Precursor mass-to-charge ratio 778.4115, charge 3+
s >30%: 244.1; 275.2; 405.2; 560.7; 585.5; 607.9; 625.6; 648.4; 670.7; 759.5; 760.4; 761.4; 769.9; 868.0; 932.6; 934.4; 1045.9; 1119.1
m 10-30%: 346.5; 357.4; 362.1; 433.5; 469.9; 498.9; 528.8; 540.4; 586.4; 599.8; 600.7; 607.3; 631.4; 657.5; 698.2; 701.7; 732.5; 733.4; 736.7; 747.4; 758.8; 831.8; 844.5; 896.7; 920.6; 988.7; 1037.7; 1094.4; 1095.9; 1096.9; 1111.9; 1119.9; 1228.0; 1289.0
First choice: SDVTHKQLSAFGEYVAEILPK via the M+1 peak (0.85)
Elemental formula: C106H166N26O33 | Calculated monoisotopic mass: 2331.2111 Da | Matched intensity: 16% | Bond coverage: 7 of 20 | Protein: NADH dehydrogenase [ubiquinone] iron-sulfur protein 3, mitochondrial (Ndufs3, Q9DCT2) | Location: 50-70 | Organism: Mus musculus
Assigned peaks: 244.1: y2 | 357.4: y3 | 498.9: b9(2+) | 540.4: b5 | 599.8: y5 or b11-17(2+) | 607.9: b11(2+) | 670.7: y6 | 769.9: y7 | 988.7: b18(2+)

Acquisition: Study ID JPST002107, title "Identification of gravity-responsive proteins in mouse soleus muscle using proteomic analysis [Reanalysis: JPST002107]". Sample source (organism): Mus musculus. Enzyme: trypsin. Precursors were fragmented using CID; instrument: LTQ Orbitrap Elite. MS2 resolution: low (0.5 m/z tolerance).